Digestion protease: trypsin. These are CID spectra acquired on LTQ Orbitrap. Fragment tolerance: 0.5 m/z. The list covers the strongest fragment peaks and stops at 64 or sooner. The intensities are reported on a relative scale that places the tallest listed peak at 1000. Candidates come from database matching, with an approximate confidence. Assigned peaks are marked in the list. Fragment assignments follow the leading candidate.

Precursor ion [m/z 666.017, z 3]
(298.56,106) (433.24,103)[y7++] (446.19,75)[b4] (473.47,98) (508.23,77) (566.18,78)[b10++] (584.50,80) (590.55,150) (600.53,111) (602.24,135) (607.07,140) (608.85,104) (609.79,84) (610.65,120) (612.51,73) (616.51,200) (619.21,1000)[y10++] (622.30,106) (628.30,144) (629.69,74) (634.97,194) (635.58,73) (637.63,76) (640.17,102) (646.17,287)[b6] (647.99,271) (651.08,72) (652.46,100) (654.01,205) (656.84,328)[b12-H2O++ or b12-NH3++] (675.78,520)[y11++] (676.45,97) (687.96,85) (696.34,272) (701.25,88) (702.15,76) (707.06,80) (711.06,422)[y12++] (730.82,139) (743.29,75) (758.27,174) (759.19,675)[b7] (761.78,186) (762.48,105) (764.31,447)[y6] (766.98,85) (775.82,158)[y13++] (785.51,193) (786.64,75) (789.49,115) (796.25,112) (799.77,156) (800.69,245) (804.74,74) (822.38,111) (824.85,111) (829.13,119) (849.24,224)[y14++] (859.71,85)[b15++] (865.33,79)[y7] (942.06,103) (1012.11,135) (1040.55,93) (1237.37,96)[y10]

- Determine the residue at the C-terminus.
  Lysine, written K.

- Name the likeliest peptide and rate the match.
  1) GLQFEALPQFTPELFMK, near certain

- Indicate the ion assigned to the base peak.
  The ion y10++ accounts for m/z 619.21: the last 10 residues (PQFTPELFMK), charge 2+.

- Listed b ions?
  b4, b6, b7, b10 and b15.

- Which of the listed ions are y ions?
  y6, y7, y10, y11, y12, y13 and y14.